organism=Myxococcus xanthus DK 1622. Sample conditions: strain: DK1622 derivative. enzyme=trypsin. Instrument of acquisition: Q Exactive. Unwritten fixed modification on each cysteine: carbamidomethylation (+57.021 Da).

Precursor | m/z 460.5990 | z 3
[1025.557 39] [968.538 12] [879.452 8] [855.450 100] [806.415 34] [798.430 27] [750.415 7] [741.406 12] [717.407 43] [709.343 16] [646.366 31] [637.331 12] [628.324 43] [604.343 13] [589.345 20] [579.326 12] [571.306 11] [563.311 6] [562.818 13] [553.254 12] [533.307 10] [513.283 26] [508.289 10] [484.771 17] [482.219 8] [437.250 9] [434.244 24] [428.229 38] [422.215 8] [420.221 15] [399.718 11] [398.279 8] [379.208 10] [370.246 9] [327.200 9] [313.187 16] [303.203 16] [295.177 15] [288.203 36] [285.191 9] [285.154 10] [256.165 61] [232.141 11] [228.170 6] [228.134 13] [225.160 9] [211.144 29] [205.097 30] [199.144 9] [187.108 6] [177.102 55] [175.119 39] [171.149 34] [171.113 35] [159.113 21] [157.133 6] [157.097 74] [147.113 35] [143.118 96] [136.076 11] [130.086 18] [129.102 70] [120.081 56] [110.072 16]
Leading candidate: VGVVGLGGLGHMGVK [0.99]
Mods: none | Matched intensity: 59% | Bonds covered: 12 of 14 | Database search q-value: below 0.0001 | Protein match: Oxidoreductase, zinc-binding dehydrogenase family (MXAN_7323, Q1CVY7) | Residues: 179-193 | Taxon: Myxococcus xanthus | Neutral mass: 1378.775 Da
Fragment assignments: 855.45 y9+, 143.12 int(GL-CO), 157.10 b2+, 129.10 a2+, 256.17 b3+, 628.32 y6+, 1025.56 y11+, 428.23 y9++, 147.11 y1+, 171.11 int(GL), 171.15 int(VV-CO), 798.43 y8+, 513.28 y11++, 434.24 y4+, 130.09 y1-NH3+, 484.77 y10++, 303.20 y3+, 110.07 imm(H), 313.19 int(GVVG), 562.82 y12++, 228.13 int(GLG), 741.41 y7+, 968.54 y10+, 399.72 y8++, 571.31 y5+, 285.15 int(GLGG), 327.20 int(VGLG), 199.14 int(VV), 285.19 y3-H2O+, 228.17 a3+
Probable co-eluting peptide: GFAGPLGFR/2 at m/z 461.25, with 175.12 y1+, 205.10 b2+, 379.21 y3+, 589.35 y5+, 646.37 y6+, 717.41 y7+